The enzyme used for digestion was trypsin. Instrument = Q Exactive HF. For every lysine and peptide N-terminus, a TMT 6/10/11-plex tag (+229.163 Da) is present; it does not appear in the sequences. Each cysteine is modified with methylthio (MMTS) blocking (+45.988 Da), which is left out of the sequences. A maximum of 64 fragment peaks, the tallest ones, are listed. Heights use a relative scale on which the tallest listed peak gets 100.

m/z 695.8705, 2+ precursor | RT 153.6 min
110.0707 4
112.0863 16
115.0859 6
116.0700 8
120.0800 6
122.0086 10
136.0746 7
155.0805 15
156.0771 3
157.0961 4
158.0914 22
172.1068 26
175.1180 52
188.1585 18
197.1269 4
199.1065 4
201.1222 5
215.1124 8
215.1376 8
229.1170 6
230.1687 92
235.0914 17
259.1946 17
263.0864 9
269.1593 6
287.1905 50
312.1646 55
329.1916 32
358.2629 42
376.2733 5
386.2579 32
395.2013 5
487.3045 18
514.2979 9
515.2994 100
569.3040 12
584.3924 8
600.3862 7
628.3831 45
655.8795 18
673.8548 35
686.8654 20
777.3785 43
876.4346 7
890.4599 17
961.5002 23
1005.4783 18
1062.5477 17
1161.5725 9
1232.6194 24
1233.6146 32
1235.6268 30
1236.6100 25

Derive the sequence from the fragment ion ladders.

With a charge of 2+, the precursor at m/z 695.8705 amounts to 1389.726 Da as a neutral molecule.

y series (read from the C-terminus; start 19.018, water plus a proton):
y1 175.1180: +156.1002 = R
y3 329.1916: +154.0736 = a gap that fits G + P (order open)
y ion 876.4346: +547.2430 = a gap that this step does not resolve
y ion 1005.4783: +129.0437 = E
Interval from the last y ion to the full peptide (MH+): 385.26 = a gap that fits R, or G + V, after taking off the terminal +229.16 (order open)

Start at 1.007 (a proton) and follow the b series from the N-terminus:
b1 287.1905: +286.1832 = G with the terminal +229.16
b2 386.2579: +99.0674 = V
b3 515.2994: +129.0415 = E
b4 628.3831: +113.0837 = L/I
b5 777.3785: +148.9954 = C(+45.99)
b6 890.4599: +113.0814 = L/I
b7 961.5002: +71.0403 = A
b8 1062.5477: +101.0475 = T
Subtract the last b ion from the whole peptide (MH+, less water): 310.18 = a gap that this step does not resolve

What the steps support is GVELCLAT[154.0736 Da]R; they leave the rest open. I and L are not distinguished.

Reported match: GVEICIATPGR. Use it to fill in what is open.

154.0736 = PG (calculated 154.074)
Whole peptide: calculated 1389.731 Da, measured 1389.726.

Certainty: secure
Fragment matches: 112.0863 imm. R-NH3, 155.0805 internal PG, 158.0914 y1-NH3, 175.1180 y1, 199.1065 internal TP, 201.1222 internal VE-CO, 215.1124 y2-NH3, 229.1170 internal VE, 230.1687 whole tag, 235.0914 internal IC-CO, 259.1946 a1, 263.0864 internal IC, 287.1905 b1, 312.1646 y3-NH3, 329.1916 y3, 358.2629 a2, 386.2579 b2, 487.3045 a3, 515.2994 b3, 600.3862 a4, 628.3831 b4, 686.8654 precursor-H2O²⁺, 777.3785 b5, 876.4346 y8, 890.4599 b6, 961.5002 b7, 1005.4783 y9, 1062.5477 b8